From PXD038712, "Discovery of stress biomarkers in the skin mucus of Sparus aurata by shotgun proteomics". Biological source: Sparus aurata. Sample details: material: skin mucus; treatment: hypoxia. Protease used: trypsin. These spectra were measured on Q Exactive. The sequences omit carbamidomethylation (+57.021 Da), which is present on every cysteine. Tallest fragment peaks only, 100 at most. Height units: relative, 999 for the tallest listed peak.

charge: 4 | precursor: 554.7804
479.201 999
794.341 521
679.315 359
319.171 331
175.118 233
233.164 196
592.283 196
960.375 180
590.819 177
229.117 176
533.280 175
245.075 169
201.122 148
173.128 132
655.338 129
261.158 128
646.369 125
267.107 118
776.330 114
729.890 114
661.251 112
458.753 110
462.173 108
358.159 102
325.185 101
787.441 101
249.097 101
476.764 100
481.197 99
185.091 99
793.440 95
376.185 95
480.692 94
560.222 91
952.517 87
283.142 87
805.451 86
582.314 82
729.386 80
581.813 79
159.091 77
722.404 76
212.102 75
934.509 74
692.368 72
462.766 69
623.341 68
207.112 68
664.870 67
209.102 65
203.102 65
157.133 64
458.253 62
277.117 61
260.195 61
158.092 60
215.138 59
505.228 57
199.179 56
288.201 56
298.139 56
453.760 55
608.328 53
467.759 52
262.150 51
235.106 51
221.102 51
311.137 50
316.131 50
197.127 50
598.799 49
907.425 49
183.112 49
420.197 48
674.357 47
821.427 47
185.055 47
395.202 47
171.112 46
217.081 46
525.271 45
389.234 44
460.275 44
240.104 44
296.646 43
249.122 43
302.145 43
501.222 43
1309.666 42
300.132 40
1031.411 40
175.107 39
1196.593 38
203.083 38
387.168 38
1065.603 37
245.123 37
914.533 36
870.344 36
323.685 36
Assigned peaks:
y1 +R: 175.118
y2 +S: 262.150
y3 +G: 319.171
y4 +C: 479.201
y4++: 240.104
y5 +L: 592.283
y5++: 296.646
y6 +S: 679.315
y7 +D: 794.341
y8 +I: 907.425
b2 +EH: 267.107
b3 +K: 395.202
b6 +PSI: 692.368
b7 +I: 805.451
b8 +F: 952.517
b8++: 476.764
b9 +I: 1065.603
b10++ +D: 590.819
b11 +E: 1309.666
b11++: 655.338
y1-NH3: 158.092
y2-NH3: 245.123
y3-NH3: 302.145
y4-NH3: 462.173
y7-H2O: 776.330
b2-H2O: 249.097
b6-H2O: 674.357
b7-H2O: 787.441
b8-H2O: 934.509
b8-H2O++: 467.759
b10-H2O++: 581.813
int(SI-CO): 173.128
int(SI-H2O): 183.112
int(PS): 185.091
int(SI): 201.122
int(DE-CO): 217.081
int(ID): 229.117
int(IF-CO): 233.164
int(DE): 245.075
int(IF): 261.158
int(IDE): 358.159
int(FID): 376.185
int(FIDE): 505.228
b10-H2O++ iso1: 582.314
Matches:
1. EHKPSIIFIDEIDSLCGSR (confident, 99%)
Modified residues: only the fixed ones
Formula: C96H154N26O32S
Intensity explained: 62%
Backbone bonds with an ion: 15 of 18
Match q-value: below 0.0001
Order not shown by the fragments: E1-H2, P4-I6